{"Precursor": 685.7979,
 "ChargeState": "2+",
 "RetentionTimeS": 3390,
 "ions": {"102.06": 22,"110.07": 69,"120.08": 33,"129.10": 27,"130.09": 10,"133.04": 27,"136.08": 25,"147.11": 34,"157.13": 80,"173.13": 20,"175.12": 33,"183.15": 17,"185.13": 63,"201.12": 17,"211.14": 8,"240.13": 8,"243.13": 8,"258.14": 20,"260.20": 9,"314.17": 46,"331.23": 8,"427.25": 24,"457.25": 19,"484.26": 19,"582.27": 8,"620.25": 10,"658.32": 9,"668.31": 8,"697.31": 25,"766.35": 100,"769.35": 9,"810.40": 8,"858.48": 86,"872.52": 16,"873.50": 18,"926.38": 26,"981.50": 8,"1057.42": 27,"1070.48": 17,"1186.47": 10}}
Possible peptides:
#1 ALEMC[Carbamidomethyl]PSC[Carbamidomethyl]FQK, 99%
PTMs: carbamidomethylation on C5 and carbamidomethylation on C8; Chemical formula: C57H91N15O18S3; Monoisotopic mass: 1369.5829 Da; Mass error: -1.2 ppm; Matched intensity: 53%; Bonds covered: 6 of 10; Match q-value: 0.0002; Protein: Tetratricopeptide repeat protein 1 (TTC1, Q99614); Residues: 142-152; Residues whose order the peaks leave open: A1-L2, P6-S7, C8-Q10
Fragment ions: 102.06 = E immonium, 120.08 = F immonium, 129.10 = y1-H2O, 130.09 = y1-NH3, 133.04 = C(cam) immonium, 147.11 = y1, 157.13 = a2, 185.13 = b2, 243.13 = internal LE, 258.14 = y2-NH3, 314.17 = b3, 582.27 = y4, 620.25 = internal PSC[Carbamidomethyl]FQ, 766.35 = y6, 926.38 = y7, 1057.42 = y8, 1186.47 = y9

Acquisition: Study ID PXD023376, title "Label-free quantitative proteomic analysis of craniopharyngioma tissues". Sample: Homo sapiens. The peptides come from proteins digested with trypsin. Mass spectrometer Q Exactive Plus, fragmentation HCD.